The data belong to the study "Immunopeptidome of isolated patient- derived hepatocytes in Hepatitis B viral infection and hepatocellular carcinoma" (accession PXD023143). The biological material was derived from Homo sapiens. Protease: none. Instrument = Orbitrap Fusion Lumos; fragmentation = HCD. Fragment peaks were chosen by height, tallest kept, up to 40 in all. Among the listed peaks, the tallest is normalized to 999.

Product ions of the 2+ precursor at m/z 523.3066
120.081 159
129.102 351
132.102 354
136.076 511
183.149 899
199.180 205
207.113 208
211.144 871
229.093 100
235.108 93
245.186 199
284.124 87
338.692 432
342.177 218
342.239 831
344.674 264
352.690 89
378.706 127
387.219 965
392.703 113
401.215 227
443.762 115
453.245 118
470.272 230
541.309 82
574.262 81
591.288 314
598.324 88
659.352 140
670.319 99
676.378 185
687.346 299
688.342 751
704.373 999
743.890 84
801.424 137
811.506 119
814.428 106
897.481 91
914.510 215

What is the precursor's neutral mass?
M = (m/z − 1.00728) × 2 = 1044.599 Da.

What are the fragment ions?
132.102 [y1] | 245.186 [y2] | 342.239 [y3] | 811.506 [y7] | 235.108 [b2] | 591.288 [b5] | 704.373 [b6] | 352.690 [b6²⁺] | 801.424 [b7] | 401.215 [b7²⁺] | 914.510 [b8] | 574.262 [b5-NH3] | 687.346 [b6-NH3] | 392.703 [b7-NH3²⁺] | 897.481 [b8-NH3] | 207.113 [a2] | 676.378 [a6] | 183.149 [int(IP-CO)] | 211.144 [int(IP)] | 229.093 [int(NN)] | 342.177 [int(NNI)] | 470.272 [int(KNNI)] | 136.076 [immonium Y]

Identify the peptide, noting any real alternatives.
YAKNNIPII
Confidence: 99%

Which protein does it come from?
Dolichyl-diphosphooligosaccharide--protein glycosyltransferase subunit STT3A (STT3A, P46977), residues 338 to 346.